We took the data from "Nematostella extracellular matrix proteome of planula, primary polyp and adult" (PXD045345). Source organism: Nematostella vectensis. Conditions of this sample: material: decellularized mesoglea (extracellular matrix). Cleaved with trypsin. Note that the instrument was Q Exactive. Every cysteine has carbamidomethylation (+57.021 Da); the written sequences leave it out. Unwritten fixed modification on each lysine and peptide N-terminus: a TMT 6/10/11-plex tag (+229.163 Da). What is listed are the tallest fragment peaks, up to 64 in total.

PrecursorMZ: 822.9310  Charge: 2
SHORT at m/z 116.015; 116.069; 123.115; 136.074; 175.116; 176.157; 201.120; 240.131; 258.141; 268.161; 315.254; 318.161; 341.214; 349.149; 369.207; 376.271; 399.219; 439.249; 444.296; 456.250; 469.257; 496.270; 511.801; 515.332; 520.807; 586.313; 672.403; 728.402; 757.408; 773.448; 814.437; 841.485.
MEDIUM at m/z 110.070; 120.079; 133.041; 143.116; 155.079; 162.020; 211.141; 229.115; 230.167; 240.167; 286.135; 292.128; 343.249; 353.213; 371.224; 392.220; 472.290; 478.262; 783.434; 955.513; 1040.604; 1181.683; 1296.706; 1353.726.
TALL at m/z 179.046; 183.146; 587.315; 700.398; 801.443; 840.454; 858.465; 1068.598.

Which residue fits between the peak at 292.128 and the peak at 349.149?
The distance between the peaks is 57.021, which fits the residue mass of glycine (G), 57.021.

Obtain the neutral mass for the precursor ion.
M = (m/z − 1.00728) × 2 = 1643.847 Da.

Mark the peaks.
[(179.05, "y1"), (292.13, "y2"), (349.15, "y3"), (343.25, "b1"), (472.29, "b2"), (587.32, "b3"), (700.40, "b4"), (801.44, "b5"), (858.47, "b6"), (955.51, "b7"), (1068.60, "b8"), (1181.68, "b9"), (1296.71, "b10"), (1353.73, "b11"), (783.43, "b5-18"), (840.45, "b6-18"), (315.25, "a1"), (444.30, "a2"), (672.40, "a4"), (773.45, "a5"), (1040.60, "a8"), (155.08, "internal GP"), (183.15, "internal PI-28"), (201.12, "internal DI-28"), (211.14, "internal PI"), (229.12, "internal DI"), (268.16, "internal GPI"), (286.14, "internal LDG"), (369.21, "internal ITGP"), (399.22, "internal ILDG"), (439.25, "internal PILD"), (496.27, "internal PILDG"), (133.04, "C(cam) immonium"), (230.17, "whole tag")]

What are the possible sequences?
LEDITGPILDGIC [fairly high]

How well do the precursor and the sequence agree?
Theoretical m/z 822.9394; mass error -10.2 ppm.

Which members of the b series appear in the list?
b1, b2, b3, b4, b5, b6, b7, b8, b9, b10 and b11.

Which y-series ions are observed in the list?
y1, y2 and y3.